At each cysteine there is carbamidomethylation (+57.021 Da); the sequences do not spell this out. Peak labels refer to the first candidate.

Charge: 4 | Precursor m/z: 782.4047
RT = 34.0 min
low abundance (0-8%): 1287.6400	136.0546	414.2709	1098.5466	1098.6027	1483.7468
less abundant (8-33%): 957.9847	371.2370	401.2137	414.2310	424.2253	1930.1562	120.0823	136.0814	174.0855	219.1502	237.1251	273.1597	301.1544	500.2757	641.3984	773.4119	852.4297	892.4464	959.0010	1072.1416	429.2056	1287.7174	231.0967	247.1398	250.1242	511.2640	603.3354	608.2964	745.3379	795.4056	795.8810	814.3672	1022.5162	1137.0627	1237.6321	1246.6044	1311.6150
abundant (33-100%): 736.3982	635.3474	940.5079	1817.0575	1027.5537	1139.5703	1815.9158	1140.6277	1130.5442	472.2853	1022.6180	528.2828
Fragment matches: y6 at 736.3982, y5 at 635.3474, b20 2+ at 1139.5703, b20-H2O 2+ at 1130.5442, y4 at 472.2853, b17 2+ at 957.9847, y3 at 371.2370, imm F at 120.0823, a2 at 219.1502, y13 2+ at 773.4119, b2 at 247.1398, b18 2+ at 1022.5162, b22-H2O 2+ at 1237.6321, y19 2+ at 1098.5466
Shortlist:
- VFNTVEIKPEMVGHYLGEFSITYTPVR | 0.90
Mods: none | Elemental formula: C145H220N34O41S | Precursor mass error: +0.0 ppm | Bond coverage: 10 of 26 | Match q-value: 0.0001 | Stretches of unproven order: V1-F2, N3-K8, P9-H14, Y15-G17, F19-S20, P25-R27

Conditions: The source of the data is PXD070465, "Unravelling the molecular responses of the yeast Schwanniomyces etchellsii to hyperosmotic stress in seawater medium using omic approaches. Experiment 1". Sample details: organism: Schwanniomyces etchellsii; strain: CECT 11406; material: yeast cells. The peptides result from digestion with trypsin. For these measurements the instrument was TripleTOF 6600+.